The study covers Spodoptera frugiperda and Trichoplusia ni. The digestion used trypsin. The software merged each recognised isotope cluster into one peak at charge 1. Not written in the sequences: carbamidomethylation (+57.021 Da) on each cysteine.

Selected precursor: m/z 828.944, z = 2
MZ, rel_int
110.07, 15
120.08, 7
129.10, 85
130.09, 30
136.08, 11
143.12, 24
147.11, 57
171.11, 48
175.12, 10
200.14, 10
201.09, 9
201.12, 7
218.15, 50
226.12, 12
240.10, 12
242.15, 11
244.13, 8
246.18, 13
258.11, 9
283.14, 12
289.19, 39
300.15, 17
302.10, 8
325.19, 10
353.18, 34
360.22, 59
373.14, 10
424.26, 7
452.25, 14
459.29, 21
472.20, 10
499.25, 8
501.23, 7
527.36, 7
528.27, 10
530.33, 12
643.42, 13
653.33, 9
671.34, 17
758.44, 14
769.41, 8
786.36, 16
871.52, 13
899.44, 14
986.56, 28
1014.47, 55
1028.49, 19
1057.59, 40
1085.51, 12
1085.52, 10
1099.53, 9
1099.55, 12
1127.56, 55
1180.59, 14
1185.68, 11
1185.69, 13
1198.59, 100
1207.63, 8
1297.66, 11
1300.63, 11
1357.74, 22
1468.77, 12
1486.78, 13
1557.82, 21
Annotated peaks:
ion	m/z
y_1-H2O	129.10
y_1-NH3	130.09
a_2	143.12
y_1	147.11
b_2	171.11
y_2-H2O	200.14
int AE	201.09
y_2-NH3	201.12
y_2	218.15
int AEG-H2O	240.10
int AVA	242.15
int DK	244.13
int AEG	258.11
y_3	289.19
b_3	300.15
int EGD	302.10
y_4	360.22
int AEGD	373.14
y_5	459.29
b_5	472.20
y_6	530.33
y_7	643.42
b_7-H2O	653.33
b_7	671.34
y_8	758.44
b_8	786.36
y_9	871.52
b_9	899.44
y_10	986.56
b_10	1014.47
y_11	1057.59
b_11	1127.56
b_12-H2O	1180.59
y_12	1185.68
b_12	1198.59
b_13	1297.66
y_14	1357.74
y_15-H2O	1468.77
y_15	1486.78
y_16	1557.82
Candidate sequences:
1. VAEGDKADIDLAVAAAK [99%]
Modifications: none
Formula: C71H121N19O26
Calculated monoisotopic mass: 1655.8730 Da
Cleavages seen: 15 of 16
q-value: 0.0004
Measured neutral mass: 1655.873 Da
Order taken from the database: G4-D5